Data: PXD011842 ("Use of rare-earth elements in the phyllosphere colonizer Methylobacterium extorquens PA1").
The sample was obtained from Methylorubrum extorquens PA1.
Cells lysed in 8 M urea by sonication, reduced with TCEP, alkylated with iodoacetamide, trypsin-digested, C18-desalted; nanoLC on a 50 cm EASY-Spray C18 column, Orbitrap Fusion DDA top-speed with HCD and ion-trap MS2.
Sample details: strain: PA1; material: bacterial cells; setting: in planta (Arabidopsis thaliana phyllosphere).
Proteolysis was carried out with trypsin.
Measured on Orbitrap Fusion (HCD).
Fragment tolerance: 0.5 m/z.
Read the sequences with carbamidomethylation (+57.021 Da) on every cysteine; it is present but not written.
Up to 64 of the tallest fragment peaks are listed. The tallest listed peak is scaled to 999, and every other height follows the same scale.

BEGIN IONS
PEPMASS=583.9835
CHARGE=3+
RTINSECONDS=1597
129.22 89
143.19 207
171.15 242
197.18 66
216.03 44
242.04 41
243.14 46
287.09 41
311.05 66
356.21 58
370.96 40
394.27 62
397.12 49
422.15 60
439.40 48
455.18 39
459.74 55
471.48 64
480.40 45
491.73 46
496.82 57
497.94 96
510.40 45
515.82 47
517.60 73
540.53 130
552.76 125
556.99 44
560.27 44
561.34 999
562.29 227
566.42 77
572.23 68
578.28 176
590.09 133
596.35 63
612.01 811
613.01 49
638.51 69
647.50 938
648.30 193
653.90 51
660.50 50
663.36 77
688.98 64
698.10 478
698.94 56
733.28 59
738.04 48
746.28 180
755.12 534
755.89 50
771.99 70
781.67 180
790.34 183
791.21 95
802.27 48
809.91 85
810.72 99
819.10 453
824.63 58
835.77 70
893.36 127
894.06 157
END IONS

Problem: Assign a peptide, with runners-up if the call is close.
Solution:
* LGANTATPTAANAPARPR (almost certain, 99%)

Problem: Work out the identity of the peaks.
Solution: 561.34 -> y11(2+) | 647.50 -> y13(2+) | 612.01 -> y12(2+) | 755.12 -> y15(2+) | 698.10 -> y14(2+) | 819.10 -> y17(2+) | 171.15 -> b2 | 143.19 -> a2 | 790.34 -> y16(2+) | 781.67 -> y7 or y16-18(2+) | 552.76 -> y11-17(2+) or y11-18(2+) | 809.91 -> y17-18(2+) | 596.35 -> y5 | 356.21 -> b4 | 242.04 -> b3

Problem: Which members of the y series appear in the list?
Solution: y5, y11, y12, y13, y14, y15, y16 and y17.

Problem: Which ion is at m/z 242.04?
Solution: m/z 242.04 represents b3, namely the first 3 residues (LGA), charge 1+.

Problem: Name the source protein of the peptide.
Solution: Uncharacterized protein (KEC54_16480, A0AAX3WAP3), residues 319 to 336 (not unique: other genes encoding it, 2).

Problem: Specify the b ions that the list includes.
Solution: b2, b3 and b4.